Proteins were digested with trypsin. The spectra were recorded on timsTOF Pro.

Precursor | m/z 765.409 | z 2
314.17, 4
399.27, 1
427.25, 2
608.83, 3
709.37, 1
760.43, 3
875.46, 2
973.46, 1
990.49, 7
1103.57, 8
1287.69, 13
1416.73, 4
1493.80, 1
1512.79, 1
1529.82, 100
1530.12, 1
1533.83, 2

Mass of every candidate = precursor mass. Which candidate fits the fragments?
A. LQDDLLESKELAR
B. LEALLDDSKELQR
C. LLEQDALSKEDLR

Chosen: B (LEALLDDSKELQR). Ion types: b and y; matched: 1 for A, 9 for B and 1 for C.

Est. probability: 99%
Matched peaks: {"1529.82": "precursor", "1287.69": "y11", "1103.57": "y9", "990.49": "y8", "314.17": "b3", "1416.73": "y12", "608.83": "y10(2+)", "760.43": "y6", "875.46": "y7", "427.25": "b4", "973.46": "y8-NH3"}